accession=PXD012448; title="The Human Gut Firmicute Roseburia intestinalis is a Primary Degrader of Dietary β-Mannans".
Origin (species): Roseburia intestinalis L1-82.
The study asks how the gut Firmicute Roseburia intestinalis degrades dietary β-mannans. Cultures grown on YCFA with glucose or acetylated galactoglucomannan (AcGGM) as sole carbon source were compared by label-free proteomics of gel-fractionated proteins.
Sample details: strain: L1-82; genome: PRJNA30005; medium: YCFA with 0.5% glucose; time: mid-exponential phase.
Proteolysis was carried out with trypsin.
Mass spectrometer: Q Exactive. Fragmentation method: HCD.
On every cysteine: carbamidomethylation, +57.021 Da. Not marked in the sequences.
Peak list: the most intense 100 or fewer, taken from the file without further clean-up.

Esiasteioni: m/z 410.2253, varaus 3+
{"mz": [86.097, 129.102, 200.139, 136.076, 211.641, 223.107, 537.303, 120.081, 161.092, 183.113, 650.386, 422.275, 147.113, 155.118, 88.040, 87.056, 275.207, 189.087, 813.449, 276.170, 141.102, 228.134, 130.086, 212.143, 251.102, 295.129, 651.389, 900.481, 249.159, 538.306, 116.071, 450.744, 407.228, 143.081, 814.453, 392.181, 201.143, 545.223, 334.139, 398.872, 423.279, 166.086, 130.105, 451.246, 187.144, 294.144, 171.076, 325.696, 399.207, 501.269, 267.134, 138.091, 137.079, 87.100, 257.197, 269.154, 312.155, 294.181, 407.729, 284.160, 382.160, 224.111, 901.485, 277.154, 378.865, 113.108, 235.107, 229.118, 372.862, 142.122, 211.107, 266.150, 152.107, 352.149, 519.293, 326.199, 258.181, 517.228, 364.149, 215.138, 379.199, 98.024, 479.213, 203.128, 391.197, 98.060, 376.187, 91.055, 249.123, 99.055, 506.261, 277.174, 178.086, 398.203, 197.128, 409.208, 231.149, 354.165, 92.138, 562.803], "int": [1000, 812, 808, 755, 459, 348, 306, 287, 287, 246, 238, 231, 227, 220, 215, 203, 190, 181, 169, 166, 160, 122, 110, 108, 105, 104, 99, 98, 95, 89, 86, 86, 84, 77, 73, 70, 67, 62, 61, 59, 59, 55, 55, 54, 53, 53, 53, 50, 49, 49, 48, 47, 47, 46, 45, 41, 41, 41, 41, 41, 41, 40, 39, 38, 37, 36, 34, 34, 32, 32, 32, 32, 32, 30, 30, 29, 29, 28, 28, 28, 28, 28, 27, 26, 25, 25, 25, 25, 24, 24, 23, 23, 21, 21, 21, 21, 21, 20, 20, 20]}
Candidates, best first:
1) NLTSYLDFKK (99%)
Modified residues: none
Chemical formula: C57H89N13O17
Monoisotopic mass: 1227.6499 Da
Mass error: +3.4 ppm
Explained intensity: 82%
Bond coverage: 8 of 9
From protein: 2-dehydro-3-deoxy-phosphogluconate aldolase (eda, C7G665)
Species: Roseburia intestinalis
Precursor neutral mass: 1227.654 Da
Residues the ladder does not order: N1-L2
Peak assignments: 86.097 -> immonium L/I | 87.056 -> a1 | 87.100 -> immonium L/I 13C | 88.040 -> immonium D | 120.081 -> immonium F | 129.102 -> y1-H2O | 130.086 -> y1-NH3 | 130.105 -> y1-H2O 13C | 136.076 -> immonium Y | 137.079 -> immonium Y 13C | 147.113 -> y1 | 161.092 -> int TS-CO | 171.076 -> int TS-H2O | 187.144 -> int LT-CO | 189.087 -> int TS | 197.128 -> int LT-H2O | 200.139 -> a2 | 201.143 -> a2 13C | 203.128 -> y3-NH3++ | 211.107 -> b2-NH3 | 211.641 -> y3++ | 212.143 -> y3++ 13C | 215.138 -> int LT | 223.107 -> int SY-CO | 224.111 -> int SY-CO 13C | 228.134 -> b2 | 229.118 -> int LD | 249.159 -> int YL-CO | 251.102 -> int SY | 257.197 -> y2-H2O | 258.181 -> y2-NH3 | 269.154 -> y4++ | 275.207 -> y2 | 276.170 -> int FK | 277.154 -> int YL | 277.174 -> int FK 13C | 312.155 -> b3-NH3 | 325.696 -> y5++ | 326.199 -> y5++ 13C | 334.139 -> int TSY-H2O | 352.149 -> int TSY | 376.187 -> int LDF | 391.197 -> int DFK | 392.181 -> int YLD | 398.203 -> b4-H2O | 407.228 -> y6++ | 407.729 -> y6++ 13C | 422.275 -> y3 | 423.279 -> y3 13C | 450.744 -> y7++ | 451.246 -> y7++ 13C | 479.213 -> int SYLD | 501.269 -> y8++ | 519.293 -> y4-H2O | 537.303 -> y4 | 538.306 -> y4 13C | 650.386 -> y5 | 651.389 -> y5 13C | 813.449 -> y6 | 814.453 -> y6 13C | 900.481 -> y7 | 901.485 -> y7 13C